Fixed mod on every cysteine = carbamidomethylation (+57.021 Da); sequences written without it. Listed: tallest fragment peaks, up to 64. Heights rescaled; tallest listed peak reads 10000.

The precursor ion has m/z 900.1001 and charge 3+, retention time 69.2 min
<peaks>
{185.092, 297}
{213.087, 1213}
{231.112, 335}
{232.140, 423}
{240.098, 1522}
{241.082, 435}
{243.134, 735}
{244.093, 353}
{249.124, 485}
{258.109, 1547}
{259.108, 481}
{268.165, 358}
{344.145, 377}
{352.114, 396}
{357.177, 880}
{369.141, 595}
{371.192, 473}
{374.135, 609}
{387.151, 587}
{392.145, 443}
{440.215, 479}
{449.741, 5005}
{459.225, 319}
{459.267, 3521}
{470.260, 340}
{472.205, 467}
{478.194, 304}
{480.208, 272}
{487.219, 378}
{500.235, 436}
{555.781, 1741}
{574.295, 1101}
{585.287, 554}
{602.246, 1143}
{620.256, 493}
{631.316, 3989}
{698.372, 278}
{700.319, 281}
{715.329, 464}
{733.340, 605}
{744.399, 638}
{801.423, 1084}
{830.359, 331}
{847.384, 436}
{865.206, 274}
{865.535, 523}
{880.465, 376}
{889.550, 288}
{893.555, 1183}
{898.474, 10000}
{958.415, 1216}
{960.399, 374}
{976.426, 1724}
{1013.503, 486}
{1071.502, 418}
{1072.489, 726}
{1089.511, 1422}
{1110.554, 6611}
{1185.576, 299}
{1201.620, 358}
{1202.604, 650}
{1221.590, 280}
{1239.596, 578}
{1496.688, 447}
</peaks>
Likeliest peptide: EFDLDLNEIIEQEPDPGLGN(deam)GGLGR (confidence 0.99)
Modifications: deamidation on N20 | Chemical formula: C116H180N30O44 | Error: +0.6 ppm | Cleavages seen: 17 of 24 | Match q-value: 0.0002 | Observed mass: 2697.278 Da | Order taken from the database: E1-D3, L4-D5, E11-Q12, G21-L23, G24-R25
Fragment annotation: {"185.092": "int PD-CO", "213.087": "int PD", "232.140": "y2", "240.098": "int EQ-H2O", "243.134": "int EI", "244.093": "int NE", "249.124": "a2", "258.109": "int EQ", "259.108": "b2-H2O", "268.165": "int PGL", "344.145": "int DLD", "357.177": "int LNE", "369.141": "int EQE-H2O", "371.192": "int IEQ", "374.135": "b3-H2O", "387.151": "int EQE", "392.145": "b3", "440.215": "int PGLGN(deam)", "449.741": "y10++", "459.267": "y5", "470.260": "int LNEI", "472.205": "int DLNE", "487.219": "b4-H2O", "500.235": "int IEQE", "555.781": "y12++", "574.295": "y6", "602.246": "b5-H2O", "620.256": "b5", "631.316": "y7", "715.329": "b6-H2O", "733.340": "b6", "744.399": "y8", "801.423": "y9", "830.359": "b7-NH3", "847.384": "b7", "898.474": "y10", "958.415": "b8-H2O", "976.426": "b8", "1013.503": "y11", "1071.502": "b9-H2O", "1072.489": "b9-NH3", "1089.511": "b9", "1110.554": "y12", "1185.576": "b10-NH3", "1202.604": "b10", "1221.590": "y13-H2O", "1239.596": "y13", "1496.688": "y15"}

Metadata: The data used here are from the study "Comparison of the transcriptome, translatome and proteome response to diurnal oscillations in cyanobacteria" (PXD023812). The sample originates from Synechocystis sp. PCC 6803 substr. GT-I. Sample details: strain: PCC 6803 substrain GT-I; material: cells; medium: BG-11; setting: turbidostat photobioreactor, artificial day-night light regime, 7% CO2. The digesting enzyme was trypsin. Tandem mass spectra were obtained on Q Exactive HF by means of HCD fragmentation.